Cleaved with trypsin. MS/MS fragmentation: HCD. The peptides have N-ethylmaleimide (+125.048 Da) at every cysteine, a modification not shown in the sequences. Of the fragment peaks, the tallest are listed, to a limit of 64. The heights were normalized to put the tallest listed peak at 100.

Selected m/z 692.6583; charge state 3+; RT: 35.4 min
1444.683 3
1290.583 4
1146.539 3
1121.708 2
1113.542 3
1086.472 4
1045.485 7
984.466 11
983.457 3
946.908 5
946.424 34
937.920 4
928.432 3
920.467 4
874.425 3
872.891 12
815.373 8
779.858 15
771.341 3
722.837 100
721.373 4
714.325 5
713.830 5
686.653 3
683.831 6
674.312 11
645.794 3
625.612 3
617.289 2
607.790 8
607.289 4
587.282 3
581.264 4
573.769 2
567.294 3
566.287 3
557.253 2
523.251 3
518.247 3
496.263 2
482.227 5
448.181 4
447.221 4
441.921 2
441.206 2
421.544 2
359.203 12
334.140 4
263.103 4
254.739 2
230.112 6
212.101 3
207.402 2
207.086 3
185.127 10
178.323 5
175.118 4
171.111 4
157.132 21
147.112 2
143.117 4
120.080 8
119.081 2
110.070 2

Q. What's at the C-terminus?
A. Arginine, written R.

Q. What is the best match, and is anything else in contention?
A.
1. AIFDANPGGSTGNH[Oxidation]PQHPSR (prob. 90%)

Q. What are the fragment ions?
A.
175.118 y1
359.203 y3
496.263 y4
721.373 y6
874.425 y7
1045.485 y9
523.251 y9^2+
1146.539 y10
573.769 y10^2+
617.289 y11^2+
1290.583 y12
645.794 y12^2+
674.312 y13^2+
1444.683 y14
722.837 y14^2+
779.858 y15^2+
815.373 y16^2+
872.891 y17^2+
946.424 y18^2+
185.127 b2
447.221 b4
607.289 y5-NH3
713.830 y14-H2O^2+
714.325 y14-NH3^2+
771.341 y15-NH3^2+
937.920 y18-NH3^2+
157.132 a2
686.653 p-H2O^3+
212.101 int(NP)
263.103 int(FD)
334.140 int(FDA)
448.181 int(FDAN)
110.070 immonium H
120.080 immonium F